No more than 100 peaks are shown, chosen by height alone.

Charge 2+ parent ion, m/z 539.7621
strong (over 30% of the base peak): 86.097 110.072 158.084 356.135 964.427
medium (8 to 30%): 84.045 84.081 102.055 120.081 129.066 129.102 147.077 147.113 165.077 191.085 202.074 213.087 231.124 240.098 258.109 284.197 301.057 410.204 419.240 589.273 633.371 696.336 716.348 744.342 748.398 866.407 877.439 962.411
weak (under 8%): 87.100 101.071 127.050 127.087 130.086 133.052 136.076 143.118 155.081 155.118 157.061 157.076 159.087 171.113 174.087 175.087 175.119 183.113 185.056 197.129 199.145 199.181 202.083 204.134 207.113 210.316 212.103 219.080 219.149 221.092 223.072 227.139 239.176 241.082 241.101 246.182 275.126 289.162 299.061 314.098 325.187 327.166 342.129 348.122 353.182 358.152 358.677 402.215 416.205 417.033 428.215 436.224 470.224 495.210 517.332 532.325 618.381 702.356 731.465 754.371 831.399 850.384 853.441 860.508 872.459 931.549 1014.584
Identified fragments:
y1: 175.119
y3: 419.240
y4: 532.325
y5: 633.371
y6: 748.398
y7: 877.439
b2: 202.083
y3-NH3: 402.215
b2-NH3: 185.056
b3-NH3: 314.098
a2: 174.087
imm E-H2O: 84.045
imm L/I: 86.097
imm E: 102.055
imm F: 120.081
imm L/I M+1: 87.100
Peptide: SNEDTIPFR
Confidence: confident
Modifications: none
Elemental formula: C46H71N13O17
Theoretical neutral mass: 1077.5091 Da
Bonds covered: 6 of 8
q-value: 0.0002
From protein: Uncharacterized protein (NVIE_027040, A0A060HVB6)
Taxon: Nitrososphaera viennensis
Measured neutral mass: 1077.510 Da
Order not shown by the fragments: S1-N2, P7-F8

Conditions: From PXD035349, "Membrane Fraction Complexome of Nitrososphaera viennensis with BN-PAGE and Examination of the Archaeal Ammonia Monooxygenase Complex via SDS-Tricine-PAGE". The analysed material came from Nitrososphaera viennensis EN76. Sample conditions: strain: EN76; material: membrane fraction; medium: freshwater medium with ammonium chloride and pyruvate; setting: continuous bioreactor culture; extract: n-dodecyl-beta-D-maltoside solubilised membrane proteins, gel bands. Proteins were proteolysed with trypsin. Note that the instrument was Q Exactive HF. Where isotope peaks gave a fragment's charge, it was converted to its singly charged m/z.